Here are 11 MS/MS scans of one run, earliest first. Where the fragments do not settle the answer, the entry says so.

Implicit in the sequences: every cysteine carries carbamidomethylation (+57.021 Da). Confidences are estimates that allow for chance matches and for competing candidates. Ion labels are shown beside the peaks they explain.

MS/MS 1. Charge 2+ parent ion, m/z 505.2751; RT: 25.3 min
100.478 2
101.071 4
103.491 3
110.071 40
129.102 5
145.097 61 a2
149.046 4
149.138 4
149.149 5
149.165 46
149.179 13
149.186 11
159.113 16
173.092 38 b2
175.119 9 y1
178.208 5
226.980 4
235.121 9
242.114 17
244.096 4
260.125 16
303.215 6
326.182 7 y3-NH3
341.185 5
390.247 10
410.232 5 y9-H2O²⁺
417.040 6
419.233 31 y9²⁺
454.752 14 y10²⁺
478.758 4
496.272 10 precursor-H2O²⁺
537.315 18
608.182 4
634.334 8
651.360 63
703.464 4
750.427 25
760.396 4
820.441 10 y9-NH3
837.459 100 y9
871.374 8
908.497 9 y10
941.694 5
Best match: TAPPSAAAPAR
Probability correct: 0.80

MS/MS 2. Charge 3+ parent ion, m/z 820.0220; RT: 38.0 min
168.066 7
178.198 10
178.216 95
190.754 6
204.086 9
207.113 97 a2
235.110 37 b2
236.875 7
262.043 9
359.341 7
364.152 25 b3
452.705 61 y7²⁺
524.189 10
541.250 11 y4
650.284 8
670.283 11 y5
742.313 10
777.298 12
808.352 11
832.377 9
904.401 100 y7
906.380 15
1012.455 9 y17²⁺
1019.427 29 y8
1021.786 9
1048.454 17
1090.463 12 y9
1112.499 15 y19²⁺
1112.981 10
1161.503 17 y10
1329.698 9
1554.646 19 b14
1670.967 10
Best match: AYEATLEKCCAAADPHECYAK
Probability correct: 0.90
Calculated monoisotopic mass: 2457.0399 Da

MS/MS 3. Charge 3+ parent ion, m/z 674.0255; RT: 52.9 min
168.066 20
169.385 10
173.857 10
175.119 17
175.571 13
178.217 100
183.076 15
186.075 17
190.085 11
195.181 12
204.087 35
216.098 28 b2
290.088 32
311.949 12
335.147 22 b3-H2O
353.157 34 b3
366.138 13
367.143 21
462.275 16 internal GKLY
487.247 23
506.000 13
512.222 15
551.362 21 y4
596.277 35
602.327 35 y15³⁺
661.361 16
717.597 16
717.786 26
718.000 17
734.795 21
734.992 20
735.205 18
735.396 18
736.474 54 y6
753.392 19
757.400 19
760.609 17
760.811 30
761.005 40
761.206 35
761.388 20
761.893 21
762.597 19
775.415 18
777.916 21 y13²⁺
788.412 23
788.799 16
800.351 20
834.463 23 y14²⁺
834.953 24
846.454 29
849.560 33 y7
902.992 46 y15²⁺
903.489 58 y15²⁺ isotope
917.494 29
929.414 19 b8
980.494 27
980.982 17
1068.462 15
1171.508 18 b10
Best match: SQHLDNFSNQIGKLYKK
Probability correct: 0.90
Calculated monoisotopic mass: 2019.0538 Da

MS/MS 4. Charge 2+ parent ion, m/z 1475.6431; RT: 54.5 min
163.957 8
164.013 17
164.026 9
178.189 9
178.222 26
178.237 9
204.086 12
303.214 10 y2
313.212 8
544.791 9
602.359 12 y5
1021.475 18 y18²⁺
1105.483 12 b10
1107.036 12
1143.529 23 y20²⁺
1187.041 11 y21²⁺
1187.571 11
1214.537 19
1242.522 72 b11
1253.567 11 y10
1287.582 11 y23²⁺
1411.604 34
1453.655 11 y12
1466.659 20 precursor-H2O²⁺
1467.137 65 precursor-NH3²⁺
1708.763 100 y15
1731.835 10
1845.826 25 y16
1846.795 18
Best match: SCESNSPFPVHPGTAECCTTEGLERK
Probability correct: 0.90
Calculated monoisotopic mass: 2949.2691 Da
Protein's organism: Macaca mulatta

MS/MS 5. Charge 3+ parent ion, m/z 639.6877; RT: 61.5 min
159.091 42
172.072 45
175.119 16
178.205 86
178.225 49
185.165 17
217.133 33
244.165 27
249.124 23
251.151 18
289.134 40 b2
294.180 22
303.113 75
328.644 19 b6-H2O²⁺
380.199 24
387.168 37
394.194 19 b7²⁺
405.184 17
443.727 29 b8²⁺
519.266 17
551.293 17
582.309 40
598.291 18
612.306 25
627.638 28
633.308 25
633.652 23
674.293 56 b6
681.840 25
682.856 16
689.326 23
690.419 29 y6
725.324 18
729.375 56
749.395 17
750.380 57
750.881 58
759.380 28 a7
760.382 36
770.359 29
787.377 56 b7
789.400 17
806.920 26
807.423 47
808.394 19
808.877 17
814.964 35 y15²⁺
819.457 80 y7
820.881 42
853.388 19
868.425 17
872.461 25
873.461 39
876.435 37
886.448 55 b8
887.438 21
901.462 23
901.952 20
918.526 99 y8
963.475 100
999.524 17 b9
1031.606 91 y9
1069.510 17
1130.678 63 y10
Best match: CKSPNSIVIVENLTSKK
Probability correct: 0.90
Calculated monoisotopic mass: 1916.0401 Da

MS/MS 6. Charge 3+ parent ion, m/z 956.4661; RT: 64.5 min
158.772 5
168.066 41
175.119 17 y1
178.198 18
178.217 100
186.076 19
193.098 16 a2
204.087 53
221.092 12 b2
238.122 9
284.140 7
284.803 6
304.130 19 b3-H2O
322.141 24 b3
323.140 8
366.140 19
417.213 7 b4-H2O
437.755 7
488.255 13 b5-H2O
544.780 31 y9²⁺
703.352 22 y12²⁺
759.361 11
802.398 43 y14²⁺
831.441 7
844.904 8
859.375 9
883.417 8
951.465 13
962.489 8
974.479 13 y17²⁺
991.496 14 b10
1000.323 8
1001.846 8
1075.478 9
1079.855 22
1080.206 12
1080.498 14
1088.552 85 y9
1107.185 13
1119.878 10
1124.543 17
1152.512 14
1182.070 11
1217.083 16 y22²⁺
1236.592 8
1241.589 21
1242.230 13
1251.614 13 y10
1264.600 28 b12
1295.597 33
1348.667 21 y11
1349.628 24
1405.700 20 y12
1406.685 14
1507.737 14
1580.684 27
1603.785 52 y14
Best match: GYTLADNGKACIPTGPYPCGKQTLER
Probability correct: 0.90
Calculated monoisotopic mass: 2866.3742 Da

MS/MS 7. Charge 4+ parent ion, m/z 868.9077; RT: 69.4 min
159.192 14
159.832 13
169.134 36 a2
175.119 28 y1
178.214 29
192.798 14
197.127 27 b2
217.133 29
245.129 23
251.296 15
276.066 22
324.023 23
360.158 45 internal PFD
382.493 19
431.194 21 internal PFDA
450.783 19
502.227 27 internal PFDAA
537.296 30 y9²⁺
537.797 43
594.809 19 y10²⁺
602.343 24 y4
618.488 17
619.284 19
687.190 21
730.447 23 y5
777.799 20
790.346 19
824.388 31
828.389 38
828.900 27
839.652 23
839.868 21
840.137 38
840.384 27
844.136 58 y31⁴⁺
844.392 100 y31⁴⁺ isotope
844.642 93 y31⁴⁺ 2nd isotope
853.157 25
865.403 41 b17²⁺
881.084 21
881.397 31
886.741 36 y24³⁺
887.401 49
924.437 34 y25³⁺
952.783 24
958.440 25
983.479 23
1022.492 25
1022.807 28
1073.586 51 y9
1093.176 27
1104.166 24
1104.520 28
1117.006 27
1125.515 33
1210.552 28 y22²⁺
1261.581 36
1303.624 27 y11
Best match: VPFDAATLHTSTAM(ox)AAQHGMDDDGTGQKQIWR
Probability correct: 0.45
Not ruled out: VPFDAATLHTSTAMAAQHGM(ox)DDDGTGQKQIWR (confidence 0.40)
Too few site-determining ions to place the modification firmly.

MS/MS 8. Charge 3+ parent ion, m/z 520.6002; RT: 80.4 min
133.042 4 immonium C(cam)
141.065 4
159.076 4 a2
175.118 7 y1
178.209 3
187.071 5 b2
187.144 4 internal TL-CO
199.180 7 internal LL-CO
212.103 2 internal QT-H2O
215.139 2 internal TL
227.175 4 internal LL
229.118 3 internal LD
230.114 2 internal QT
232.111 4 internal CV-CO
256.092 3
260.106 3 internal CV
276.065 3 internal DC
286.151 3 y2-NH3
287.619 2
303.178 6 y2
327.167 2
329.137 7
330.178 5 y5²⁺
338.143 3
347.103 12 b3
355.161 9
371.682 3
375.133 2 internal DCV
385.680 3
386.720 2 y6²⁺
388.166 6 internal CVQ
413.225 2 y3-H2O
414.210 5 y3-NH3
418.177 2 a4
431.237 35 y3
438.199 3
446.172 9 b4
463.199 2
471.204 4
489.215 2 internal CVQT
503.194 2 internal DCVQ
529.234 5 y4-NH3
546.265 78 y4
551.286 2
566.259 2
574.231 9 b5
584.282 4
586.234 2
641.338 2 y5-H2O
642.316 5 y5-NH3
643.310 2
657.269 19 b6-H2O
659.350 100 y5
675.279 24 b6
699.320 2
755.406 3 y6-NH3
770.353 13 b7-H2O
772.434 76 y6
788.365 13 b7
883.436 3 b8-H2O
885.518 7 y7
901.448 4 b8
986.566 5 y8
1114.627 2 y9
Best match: ADCVQTLLLDQQR
Probability correct: 0.99
Calculated monoisotopic mass: 1558.7773 Da

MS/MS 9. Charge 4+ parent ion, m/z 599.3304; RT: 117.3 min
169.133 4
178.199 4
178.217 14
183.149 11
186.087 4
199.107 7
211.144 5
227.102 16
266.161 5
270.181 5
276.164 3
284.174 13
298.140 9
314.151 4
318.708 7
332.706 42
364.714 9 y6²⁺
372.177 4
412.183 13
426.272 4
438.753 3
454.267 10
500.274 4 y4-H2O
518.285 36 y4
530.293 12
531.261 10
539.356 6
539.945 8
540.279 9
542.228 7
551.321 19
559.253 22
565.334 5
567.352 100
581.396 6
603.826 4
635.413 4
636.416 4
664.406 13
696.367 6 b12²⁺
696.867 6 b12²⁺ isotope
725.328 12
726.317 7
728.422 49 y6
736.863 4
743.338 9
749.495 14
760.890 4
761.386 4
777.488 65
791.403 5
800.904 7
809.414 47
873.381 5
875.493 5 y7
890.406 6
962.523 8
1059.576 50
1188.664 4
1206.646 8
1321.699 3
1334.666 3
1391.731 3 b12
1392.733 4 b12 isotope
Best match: YSKNVIMEELIAKFLPEELK
Probability correct: 0.60

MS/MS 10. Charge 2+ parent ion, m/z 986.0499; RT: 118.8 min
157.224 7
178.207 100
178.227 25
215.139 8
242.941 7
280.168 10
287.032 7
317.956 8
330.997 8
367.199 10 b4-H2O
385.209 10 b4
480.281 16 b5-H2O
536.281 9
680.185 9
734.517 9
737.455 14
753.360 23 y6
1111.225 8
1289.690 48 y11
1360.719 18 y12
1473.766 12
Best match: SPVTLLAPVINLPEEHNK
Probability correct: 0.60

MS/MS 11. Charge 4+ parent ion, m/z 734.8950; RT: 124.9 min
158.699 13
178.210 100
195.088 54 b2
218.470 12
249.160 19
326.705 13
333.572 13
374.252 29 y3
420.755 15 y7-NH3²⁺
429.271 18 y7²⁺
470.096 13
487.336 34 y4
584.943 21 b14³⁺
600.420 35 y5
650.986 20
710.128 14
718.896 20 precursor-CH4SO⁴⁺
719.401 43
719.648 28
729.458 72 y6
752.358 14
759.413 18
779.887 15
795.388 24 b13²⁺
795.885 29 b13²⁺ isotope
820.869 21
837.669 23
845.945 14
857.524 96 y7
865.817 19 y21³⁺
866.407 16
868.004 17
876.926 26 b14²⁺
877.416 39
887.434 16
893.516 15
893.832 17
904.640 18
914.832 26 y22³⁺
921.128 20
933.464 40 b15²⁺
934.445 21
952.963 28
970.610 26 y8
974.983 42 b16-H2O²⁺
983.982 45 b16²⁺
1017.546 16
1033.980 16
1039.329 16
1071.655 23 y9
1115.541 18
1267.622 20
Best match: GHM(ox)LENHVERLWAYLTIQELLAKR
Probability correct: 0.90
Calculated monoisotopic mass: 2935.5491 Da

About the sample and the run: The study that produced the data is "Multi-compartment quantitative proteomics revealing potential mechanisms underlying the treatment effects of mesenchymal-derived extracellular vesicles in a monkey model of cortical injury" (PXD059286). The sample originates from Macaca mulatta. Aged female rhesus monkeys received a cortical injury to the hand area of primary motor cortex and were given intravenous vehicle (PBS) or mesenchymal stromal cell-derived extracellular vesicles; brain tissue, CSF and plasma proteomes were profiled over time. These runs are depleted plasma collected 14 days after injury, before the second infusion, from six monkeys. High Select depletion of abundant plasma proteins, detergent-cocktail extraction, precipitation and on-pellet trypsin digestion (SEPOD); nano-LC on 65 cm CSH C18 column, 180 min gradient, Orbitrap Fusion Lumos DDA, 240k MS1, HCD MS2 in Orbitrap. Conditions of this sample: material: depleted plasma; health: cortical injury of primary motor cortex; time: 14 days after injury (before second infusion). The digestion used trypsin. Note that the data were acquired on Orbitrap Fusion Lumos with HCD fragmentation.